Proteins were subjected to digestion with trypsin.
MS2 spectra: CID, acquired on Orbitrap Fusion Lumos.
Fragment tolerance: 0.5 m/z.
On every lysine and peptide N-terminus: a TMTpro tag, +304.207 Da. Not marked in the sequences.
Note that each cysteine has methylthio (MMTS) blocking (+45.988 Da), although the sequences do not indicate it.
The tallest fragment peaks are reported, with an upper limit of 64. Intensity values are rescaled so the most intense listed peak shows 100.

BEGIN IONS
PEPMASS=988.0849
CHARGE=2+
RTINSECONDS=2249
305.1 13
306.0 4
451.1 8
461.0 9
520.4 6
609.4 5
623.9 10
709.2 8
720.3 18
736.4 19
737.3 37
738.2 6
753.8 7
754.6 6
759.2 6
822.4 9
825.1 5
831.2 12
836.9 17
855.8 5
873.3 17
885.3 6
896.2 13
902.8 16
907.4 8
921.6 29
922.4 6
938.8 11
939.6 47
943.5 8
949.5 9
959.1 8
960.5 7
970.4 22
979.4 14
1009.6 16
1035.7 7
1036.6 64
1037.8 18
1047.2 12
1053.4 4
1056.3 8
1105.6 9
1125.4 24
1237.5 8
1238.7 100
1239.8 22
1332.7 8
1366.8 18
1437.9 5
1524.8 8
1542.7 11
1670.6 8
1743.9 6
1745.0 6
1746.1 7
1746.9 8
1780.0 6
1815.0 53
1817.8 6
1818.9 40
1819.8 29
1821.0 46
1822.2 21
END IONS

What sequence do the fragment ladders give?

Charge 2+ and m/z 988.0849 put the neutral mass of the precursor at 1974.155 Da.

y fragments, read from the C-terminus, starting with one water and one proton (19.018):
y1 451.1: +432.1 = K(+304.21)
y3 609.4: +158.3 = perhaps A + S, or G + T (order unknown)
y4 737.3: +127.9 = Q
y6 939.6: +202.3 = perhaps A + M, or D + S, or T + T (order unknown)
y? 1125.4: +185.8 = perhaps W, or A + D, or E + G, or S + V (order unknown)
Subtracting the last y ion from MH+: 849.8 = perhaps K(+304.21) + L/I, after taking off the terminal +304.21 (order unknown)

b fragments, read from the N-terminus, starting with one proton (1.007):
b? 921.6: +920.6 = an unassigned stretch
b? 1036.6: +115.0 = D
b? 1366.8: +330.2 = an unassigned stretch
b? 1437.9: +71.1 = A
b? 1524.8: +86.9 = S
MH+ less water exceeds the last b ion by 432.4, corresponding to K(+304.21)

Across the two ladders, b 921.6 to the complement of y 1125.4: 70.8 = A

That gives <849.8>AD<202.3>QASK; these steps do not settle the rest.

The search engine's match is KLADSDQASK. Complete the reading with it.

The gap of 849.8 is [TMTpro]-K[TMTpro]L, calculated 849.593.
The gap of 202.3 is SD, calculated 202.059.
Its calculated mass is 1974.157 Da, and the precursor gives 1974.155.

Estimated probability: 99%
Fragment annotation: 451.1: y1 | 609.4: y3 | 737.3: y4 | 939.6: y6 | 1125.4: y8 | 921.6: b3 | 1036.6: b4 | 1366.8: b7 | 1437.9: b8 | 1524.8: b9 | 520.4: y2-H2O | 720.3: y4-NH3 | 1105.6: b5-H2O | 822.4: a2 | 1238.7: y9 or b6 | 738.2: y4 13C